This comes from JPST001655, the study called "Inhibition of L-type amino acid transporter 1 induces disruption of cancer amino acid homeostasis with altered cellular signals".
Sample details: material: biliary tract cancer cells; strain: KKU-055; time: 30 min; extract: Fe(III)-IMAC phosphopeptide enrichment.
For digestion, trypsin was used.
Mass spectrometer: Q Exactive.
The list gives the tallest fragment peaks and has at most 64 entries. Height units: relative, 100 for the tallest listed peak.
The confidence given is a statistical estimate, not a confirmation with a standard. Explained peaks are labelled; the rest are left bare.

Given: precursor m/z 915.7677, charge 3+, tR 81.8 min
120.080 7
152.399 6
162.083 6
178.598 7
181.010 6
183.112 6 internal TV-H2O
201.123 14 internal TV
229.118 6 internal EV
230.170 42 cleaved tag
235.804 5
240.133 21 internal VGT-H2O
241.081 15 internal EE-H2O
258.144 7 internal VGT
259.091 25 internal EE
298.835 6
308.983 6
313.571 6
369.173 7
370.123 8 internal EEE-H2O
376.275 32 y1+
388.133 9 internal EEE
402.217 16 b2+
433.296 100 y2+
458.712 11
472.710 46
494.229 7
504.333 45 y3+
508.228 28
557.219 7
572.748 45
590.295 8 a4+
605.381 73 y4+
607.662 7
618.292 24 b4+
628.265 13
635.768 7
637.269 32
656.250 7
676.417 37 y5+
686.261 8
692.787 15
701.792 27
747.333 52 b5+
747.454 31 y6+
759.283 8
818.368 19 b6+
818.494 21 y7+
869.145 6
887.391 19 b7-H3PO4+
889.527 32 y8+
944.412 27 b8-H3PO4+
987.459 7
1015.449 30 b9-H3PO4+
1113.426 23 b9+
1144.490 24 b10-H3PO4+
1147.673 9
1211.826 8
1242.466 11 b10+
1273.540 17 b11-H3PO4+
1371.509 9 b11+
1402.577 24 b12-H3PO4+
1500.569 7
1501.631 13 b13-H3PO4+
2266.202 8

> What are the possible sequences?
#1 [TMT6plex]-GDSEEAS[Phospho]GAEEEVGTVAAAATAGK[TMT6plex] (secure, 99%)

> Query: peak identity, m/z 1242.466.
m/z: 1242.466 | Ion: b10+ | Description: the first 10 residues (GDSEEASGAE), charge 1+

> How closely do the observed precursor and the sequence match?
Computed m/z 915.7671, giving +0.6 ppm error.

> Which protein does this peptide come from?
Sal-like protein 2 (SALL2, Q9Y467), residues 800 to 823.